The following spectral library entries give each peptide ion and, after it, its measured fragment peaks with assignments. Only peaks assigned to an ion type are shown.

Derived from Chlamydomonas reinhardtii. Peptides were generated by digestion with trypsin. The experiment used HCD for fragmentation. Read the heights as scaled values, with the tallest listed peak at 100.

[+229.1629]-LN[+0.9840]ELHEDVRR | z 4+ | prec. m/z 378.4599
110.071	74	imm(H)
112.087	7	imm(R-NH3)
158.092	5	y1-NH3
175.118	43	y1
207.134	11	y3-NH3(2+)
215.647	100	y3(2+)
230.169	33	cleaved tag
239.113	2	int(HE-CO)
251.150	5	int(LH)
256.176	6	int(VR)
267.108	8	int(HE)
314.192	8	y2-NH3
315.258	6	a1
337.681	8	y5(2+)
343.254	16	b1
364.124	8	int(HED-H2O)
382.135	12	int(HED)
397.698	6	y6-NH3(2+)
406.211	25	y6(2+)
413.260	6	y3-NH3
430.286	2	y3
458.280	61	b2
462.754	6	y7(2+)
559.328	6	a3
587.322	38	b3
657.329	5	y5-NH3
672.410	7	a4
700.406	18	b4
ID confidence: 99%

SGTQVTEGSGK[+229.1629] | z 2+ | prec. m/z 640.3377
117.066	3	a2
145.060	12	b2
200.138	4	int(QV-CO)
212.102	17	int(TQ-H2O)
228.097	21	b3-H2O
228.134	3	int(QV)
230.113	18	int(TQ)
230.170	31	cleaved tag
231.097	3	int(TE)
246.108	8	b3
356.156	33	b4-H2O
374.166	11	b4
376.274	10	y1
433.296	28	y2
520.329	24	y3
577.349	89	y4
688.379	11	y5-H2O
706.392	42	y5
789.427	9	y6-H2O
807.439	100	y6
906.504	29	y7
ID confidence: 99%

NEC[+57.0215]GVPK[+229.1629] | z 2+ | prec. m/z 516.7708
133.043	8	imm(C(cam))
216.097	9	a2
218.059	9	int(C[+57.0215]G)
226.081	5	b2-H2O
230.169	16	cleaved tag
244.092	10	b2
317.126	7	int(C[+57.0215]GV)
376.274	12	y1
387.096	1	b3-NH3
404.122	4	b3
461.143	2	b4
473.327	100	y2
572.395	2	y3
629.416	6	y4
789.446	4	y5
ID confidence: 99%